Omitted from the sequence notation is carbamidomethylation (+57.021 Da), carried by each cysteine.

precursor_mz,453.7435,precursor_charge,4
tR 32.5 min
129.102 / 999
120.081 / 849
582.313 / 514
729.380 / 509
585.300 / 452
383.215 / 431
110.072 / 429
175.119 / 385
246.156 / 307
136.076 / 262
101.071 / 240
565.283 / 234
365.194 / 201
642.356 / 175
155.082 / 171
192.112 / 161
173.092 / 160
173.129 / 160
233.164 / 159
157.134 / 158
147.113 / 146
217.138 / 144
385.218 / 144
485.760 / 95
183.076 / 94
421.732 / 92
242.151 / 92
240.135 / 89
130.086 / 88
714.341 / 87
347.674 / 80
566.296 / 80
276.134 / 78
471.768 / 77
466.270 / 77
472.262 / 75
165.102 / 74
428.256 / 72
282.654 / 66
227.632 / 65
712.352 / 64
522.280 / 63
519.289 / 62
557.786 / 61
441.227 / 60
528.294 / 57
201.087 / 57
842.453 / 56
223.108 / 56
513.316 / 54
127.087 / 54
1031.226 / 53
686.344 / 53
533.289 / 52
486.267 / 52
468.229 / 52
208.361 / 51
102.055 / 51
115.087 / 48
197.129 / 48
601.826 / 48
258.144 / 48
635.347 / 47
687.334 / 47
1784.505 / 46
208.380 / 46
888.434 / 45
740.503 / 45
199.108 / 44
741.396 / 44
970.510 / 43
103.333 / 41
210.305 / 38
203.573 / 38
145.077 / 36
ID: (ac)-ASLRDEKGALFQAHAR 90%
Mods: acetylation on the N-terminus; Formula: C78H126N26O24; Mass error: +0.6 ppm
Matched peaks:
175.119 → y1
246.156 → y2
383.215 → y3
192.112 → y3(2+)
227.632 → y4(2+)
582.313 → y5
729.380 → y6
365.194 → y6(2+)
421.732 → y7(2+)
201.087 → b2
585.300 → b5
714.341 → b6
970.510 → b9
485.760 → b9(2+)
565.283 → y5-NH3
712.352 → y6-NH3
183.076 → b2-H2O
441.227 → b8-H2O(2+)
533.289 → b10-H2O(2+)
173.092 → a2
686.344 → a6
240.135 → EK-H2O internal
242.151 → GAL internal
258.144 → EK internal
276.134 → FQ internal
385.218 → LRD internal
101.071 → Imm-Q
102.055 → Imm-E
110.072 → Imm-H
120.081 → Imm-F

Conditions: The sample material stems from Homo sapiens. The sample: run type: fraction series; material: kidney cortex biopsy, pooled; fraction: gel slice 14. enzyme=trypsin. The peptides were measured on Q Exactive HF.